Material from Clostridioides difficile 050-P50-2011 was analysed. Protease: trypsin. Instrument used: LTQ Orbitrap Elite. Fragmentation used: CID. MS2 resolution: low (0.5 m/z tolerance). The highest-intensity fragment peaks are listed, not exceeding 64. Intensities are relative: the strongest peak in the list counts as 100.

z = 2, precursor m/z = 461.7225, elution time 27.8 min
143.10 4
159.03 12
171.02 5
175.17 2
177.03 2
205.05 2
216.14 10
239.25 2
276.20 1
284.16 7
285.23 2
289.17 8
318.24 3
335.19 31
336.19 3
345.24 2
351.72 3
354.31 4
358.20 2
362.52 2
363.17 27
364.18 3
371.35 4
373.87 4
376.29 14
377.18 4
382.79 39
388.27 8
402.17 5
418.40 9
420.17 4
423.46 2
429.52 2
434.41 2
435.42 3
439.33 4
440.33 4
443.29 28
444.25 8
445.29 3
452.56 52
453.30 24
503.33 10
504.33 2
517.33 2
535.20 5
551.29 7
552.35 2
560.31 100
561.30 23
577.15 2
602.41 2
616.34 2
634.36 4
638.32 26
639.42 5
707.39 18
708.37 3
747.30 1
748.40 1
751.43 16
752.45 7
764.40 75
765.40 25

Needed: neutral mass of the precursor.
Take the m/z, subtract 1.00728, multiply what remains by 2, and you get 921.430 Da.

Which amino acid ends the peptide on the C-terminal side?
R, arginine.

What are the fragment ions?
175.17 [y1]; 289.17 [y2]; 388.27 [y3]; 503.33 [y4]; 560.31 [y5]; 707.39 [y6]; 354.31 [y6²⁺]; 764.40 [y7]; 382.79 [y7²⁺]; 418.40 [y8²⁺]; 159.03 [b2]; 216.14 [b3]; 363.17 [b4]; 420.17 [b5]; 535.20 [b6]; 634.36 [b7]; 402.17 [b5-H2O]; 517.33 [b6-H2O]; 616.34 [b7-H2O]; 335.19 [a4]; 452.56 [p-H2O²⁺]; 364.18 [b4 isotope]; 504.33 [y4 isotope]; 561.30 [y5 isotope]; 708.37 [y6 isotope]; 765.40 [y7 isotope]

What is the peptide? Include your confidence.
1. SAGFGDVNR [very strong]

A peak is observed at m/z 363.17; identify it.
For m/z 363.17, the assignment is b4: the first 4 residues (SAGF), charge 1+.

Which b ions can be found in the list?
b2, b3, b4, b5, b6 and b7.